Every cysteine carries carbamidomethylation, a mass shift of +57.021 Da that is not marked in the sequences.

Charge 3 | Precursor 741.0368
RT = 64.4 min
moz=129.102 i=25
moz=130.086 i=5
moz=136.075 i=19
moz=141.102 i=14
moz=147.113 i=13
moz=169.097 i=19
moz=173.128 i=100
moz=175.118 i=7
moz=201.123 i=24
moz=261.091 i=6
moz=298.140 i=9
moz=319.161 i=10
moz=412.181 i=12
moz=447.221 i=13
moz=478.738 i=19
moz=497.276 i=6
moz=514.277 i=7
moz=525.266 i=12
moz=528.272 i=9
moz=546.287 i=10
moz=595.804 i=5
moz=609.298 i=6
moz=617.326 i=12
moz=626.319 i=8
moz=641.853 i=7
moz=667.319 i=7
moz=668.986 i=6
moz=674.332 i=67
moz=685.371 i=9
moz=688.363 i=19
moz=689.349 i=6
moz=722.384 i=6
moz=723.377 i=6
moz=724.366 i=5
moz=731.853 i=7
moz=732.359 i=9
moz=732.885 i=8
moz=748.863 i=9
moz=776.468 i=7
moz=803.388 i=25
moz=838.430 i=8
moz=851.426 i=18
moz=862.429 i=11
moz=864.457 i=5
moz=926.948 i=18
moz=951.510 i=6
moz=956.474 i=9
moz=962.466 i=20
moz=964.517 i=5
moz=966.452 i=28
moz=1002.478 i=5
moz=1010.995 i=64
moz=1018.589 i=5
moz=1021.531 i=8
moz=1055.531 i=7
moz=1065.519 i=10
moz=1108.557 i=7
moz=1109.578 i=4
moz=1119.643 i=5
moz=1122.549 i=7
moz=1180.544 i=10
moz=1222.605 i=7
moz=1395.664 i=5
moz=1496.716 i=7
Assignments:
129.102 y1-H2O
130.086 y1-NH3
136.075 imm. Y
141.102 int. PA-CO
147.113 y1
169.097 int. PA
173.128 a2
201.123 b2
298.140 int. PAE
319.161 y3
412.181 int. PAEN
447.221 y4
525.266 int. PAENI
528.272 y5-H2O
546.287 y5
617.326 y6
674.332 y19+++
688.363 y7
748.863 y14++
803.388 y8
862.429 y16++
926.948 y17++
962.466 y18++
966.452 y9
1002.478 y19-NH3++
1010.995 y19++
1065.519 y10
1180.544 y11
1395.664 y13
1496.716 y14
Match: SIPAENITSKDVYDAAVQGDK
Posterior probability: 0.99
PTMs: none
Chemical formula: C95H153N25O36
Calculated monoisotopic mass: 2220.0910 Da
Error: -1.1 ppm
Intensity explained: 71%
Backbone bonds with an ion: 16 of 20
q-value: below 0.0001

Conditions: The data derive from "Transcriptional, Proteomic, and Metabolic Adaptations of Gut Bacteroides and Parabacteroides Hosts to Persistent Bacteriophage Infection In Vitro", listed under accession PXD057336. The digestion used trypsin. Peptides were fragmented with HCD and the spectra were recorded on Orbitrap Exploris 480.